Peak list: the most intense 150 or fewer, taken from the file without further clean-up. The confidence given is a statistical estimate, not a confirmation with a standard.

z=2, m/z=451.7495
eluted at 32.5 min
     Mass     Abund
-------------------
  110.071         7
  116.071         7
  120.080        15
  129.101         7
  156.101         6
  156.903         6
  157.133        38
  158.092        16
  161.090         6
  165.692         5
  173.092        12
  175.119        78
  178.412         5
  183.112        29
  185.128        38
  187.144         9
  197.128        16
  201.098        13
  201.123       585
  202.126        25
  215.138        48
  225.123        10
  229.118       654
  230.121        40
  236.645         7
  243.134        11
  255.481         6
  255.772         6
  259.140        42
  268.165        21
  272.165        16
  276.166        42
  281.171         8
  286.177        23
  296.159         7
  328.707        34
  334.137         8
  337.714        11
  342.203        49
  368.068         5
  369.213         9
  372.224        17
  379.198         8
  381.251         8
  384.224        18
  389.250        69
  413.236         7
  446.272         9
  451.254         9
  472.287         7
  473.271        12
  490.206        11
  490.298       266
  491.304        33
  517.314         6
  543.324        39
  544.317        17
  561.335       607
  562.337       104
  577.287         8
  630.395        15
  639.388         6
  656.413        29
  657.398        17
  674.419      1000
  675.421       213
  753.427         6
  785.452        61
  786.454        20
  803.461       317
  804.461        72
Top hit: SIDPTLTR (prob. 50%) or SLDPTITR (prob. 50%)
I/L variants: identical fragment masses.
Labelled peaks (first sequence): y1-NH3 (158.09), y1 (175.12), b2-H2O (183.11), b2 (201.12), b2+i (202.13), y4-H2O^2 (236.65), y2-NH3 (259.14), y2 (276.17), y3-NH3 (372.22), y3 (389.25), internal PTLT (413.24), y4-H2O (472.29), y4-NH3 (473.27), y4 (490.30), y4+i (491.30)

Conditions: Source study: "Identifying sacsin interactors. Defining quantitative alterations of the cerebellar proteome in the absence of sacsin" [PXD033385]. Organisms in this study: Homo sapiens and Mus musculus. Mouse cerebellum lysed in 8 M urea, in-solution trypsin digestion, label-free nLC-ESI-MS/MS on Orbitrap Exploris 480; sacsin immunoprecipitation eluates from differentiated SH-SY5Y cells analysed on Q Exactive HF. Conditions of this sample: strain: C57BL/6; material: cerebellum; genotype: wild type; extract: whole tissue lysate (8 M urea); method: Orbitrap Exploris 480. Protein digestion was performed with trypsin. MS2 fragmentation method: HCD.